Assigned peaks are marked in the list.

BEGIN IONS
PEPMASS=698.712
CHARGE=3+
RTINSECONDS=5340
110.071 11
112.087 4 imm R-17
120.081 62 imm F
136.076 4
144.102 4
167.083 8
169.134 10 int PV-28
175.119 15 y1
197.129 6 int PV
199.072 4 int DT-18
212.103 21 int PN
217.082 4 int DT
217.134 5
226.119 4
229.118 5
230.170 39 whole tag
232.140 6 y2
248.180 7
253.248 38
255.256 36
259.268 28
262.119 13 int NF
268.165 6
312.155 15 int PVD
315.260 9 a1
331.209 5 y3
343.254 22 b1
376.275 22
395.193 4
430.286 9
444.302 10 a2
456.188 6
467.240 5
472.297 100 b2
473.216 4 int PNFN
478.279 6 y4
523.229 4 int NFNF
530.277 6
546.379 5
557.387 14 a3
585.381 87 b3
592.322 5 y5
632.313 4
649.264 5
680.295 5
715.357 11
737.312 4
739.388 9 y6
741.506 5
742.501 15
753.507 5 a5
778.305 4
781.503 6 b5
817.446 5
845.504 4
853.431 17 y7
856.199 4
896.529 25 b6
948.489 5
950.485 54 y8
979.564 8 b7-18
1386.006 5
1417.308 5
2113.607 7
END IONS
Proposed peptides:
1) (tmt)-LEIPVDTFPNFNFVGR (very high)
Elemental formula: C96[13C]4H149N22[15N]O26 | Theoretical neutral mass: 2093.1149 Da | Backbone bonds with an ion: 13 of 15 | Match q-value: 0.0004 | From protein: K Homology domain-containing protein (KIW84_033873, A0A9D4XX25) | Taxon: Pisum sativum

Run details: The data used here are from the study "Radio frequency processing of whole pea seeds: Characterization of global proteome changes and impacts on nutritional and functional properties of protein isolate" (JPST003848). In terms of species, the sample is from Lathyrus oleraceus subsp. oleraceus. Experimental condition: material: seed protein isolate. Protein digestion was performed with trypsin. What were the spectra measured on? Q Exactive.